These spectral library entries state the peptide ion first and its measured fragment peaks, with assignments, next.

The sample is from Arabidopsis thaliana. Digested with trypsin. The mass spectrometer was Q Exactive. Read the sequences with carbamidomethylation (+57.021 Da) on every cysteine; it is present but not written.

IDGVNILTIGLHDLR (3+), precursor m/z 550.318
120.081 16
129.103 28 int(GV-CO)
136.076 4
147.113 2
149.046 5
155.118 2
157.097 4 int(GV)
167.055 27
175.119 21 y1
183.113 22
187.108 14
187.144 13 int(LT-CO)
200.139 51 int(NI-CO)
201.124 21 a2
214.118 7 int(VN)
215.139 8 int(LT)
221.084 20
225.043 56
226.118 2
228.135 22 int(NI)
229.119 27 b2
239.095 100
240.094 13
271.139 23 int(GVN)
272.122 11 int(DGV)
286.139 28 b3
288.203 94 y2
295.104 13
299.062 43
339.204 12
341.217 2 int(NIL)
357.216 2
369.121 6
386.164 14 int(DGVN)
403.229 8 y3
454.229 2
499.253 6 b5
540.293 15 y4
653.376 2 y5
710.395 76 y6
823.478 35 y7
924.526 90 y8
1037.611 68 y9
1150.695 5 y10
Probability: 0.99

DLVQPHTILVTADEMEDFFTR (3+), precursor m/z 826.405
173.091 3 int(TA)
175.119 25 y1
187.072 7 int(AD)
201.123 84 a2
228.134 3 int(VQ)
229.118 62 b2
235.119 35 int(PH)
245.076 24 int(DE)
259.139 7 y2-NH3
276.167 13 y2
288.118 16 int(TAD)
316.115 3 int(ADE)
328.186 19 b3
336.167 4 int(PHT)
376.120 3 int(DEM)
423.237 21 y3
449.253 7 int(PHTI)
562.339 21 int(PHTIL)
570.305 92 y4
661.395 16
685.328 68 y5
690.362 12 b6
744.445 3
789.464 7
791.400 21 b7
796.356 4 y6-H2O
814.373 100 y6
886.475 17 b8-H2O
904.487 45 b8
945.413 84 y7
1017.577 66 b9
1056.442 9 y8-H2O
1074.460 47 y8
1116.640 29 b10
1189.486 73 y9
1199.695 7 b11-H2O
1260.526 37 y10
1361.563 33 y11
Probability: 0.99